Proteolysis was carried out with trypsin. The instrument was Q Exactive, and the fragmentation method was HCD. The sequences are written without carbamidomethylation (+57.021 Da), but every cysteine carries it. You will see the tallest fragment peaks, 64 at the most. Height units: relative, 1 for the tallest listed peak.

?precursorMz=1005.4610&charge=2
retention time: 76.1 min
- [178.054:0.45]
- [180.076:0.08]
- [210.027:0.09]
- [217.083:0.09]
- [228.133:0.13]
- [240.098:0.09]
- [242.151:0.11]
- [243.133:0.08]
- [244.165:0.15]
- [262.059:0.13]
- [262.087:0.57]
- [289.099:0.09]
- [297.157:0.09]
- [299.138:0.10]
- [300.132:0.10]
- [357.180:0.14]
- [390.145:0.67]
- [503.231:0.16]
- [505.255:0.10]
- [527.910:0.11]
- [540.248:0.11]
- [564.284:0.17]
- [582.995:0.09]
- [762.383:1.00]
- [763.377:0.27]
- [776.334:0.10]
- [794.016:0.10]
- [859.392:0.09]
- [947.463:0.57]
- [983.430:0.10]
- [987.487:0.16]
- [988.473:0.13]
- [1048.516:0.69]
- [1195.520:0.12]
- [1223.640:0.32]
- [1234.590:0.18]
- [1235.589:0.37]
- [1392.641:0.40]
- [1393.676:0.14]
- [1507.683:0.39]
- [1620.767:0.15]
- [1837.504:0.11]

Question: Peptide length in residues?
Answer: Residues: 18.

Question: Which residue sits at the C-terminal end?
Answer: K (lysine).

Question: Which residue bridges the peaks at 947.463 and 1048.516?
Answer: Gap of 101.053 observed, consistent with residue mass 101.048 for threonine (T).

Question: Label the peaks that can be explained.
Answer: QL internal = 242.15; b(2) = 262.09; CQ internal = 289.10; QLD internal = 357.18; b(3) = 390.15; b(4) = 503.23; y(5) = 564.28; y(7) = 762.38; b(7) = 776.33; y(9) = 947.46; y(10) = 1048.52; y(11) = 1234.59; y(13) = 1392.64; y(14) = 1507.68; y(15) = 1620.77

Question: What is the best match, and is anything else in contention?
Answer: TCQLDGTWTGQPTSCVAK
Confidence: 0.99
Competing matches: nothing close

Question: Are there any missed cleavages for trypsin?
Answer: The peptide contains none.

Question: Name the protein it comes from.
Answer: Sushi, von Willebrand factor type A, EGF and pentraxin domain-containing protein 1-like (NEMVEDRAFT_v1g125015, A7SNM7), residues 207 to 224.

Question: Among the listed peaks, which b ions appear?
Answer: b2, b3, b4 and b7.

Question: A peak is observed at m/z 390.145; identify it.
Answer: The ion at m/z 390.145 is b(3), corresponding to the first 3 residues (TCQ), charge 1+.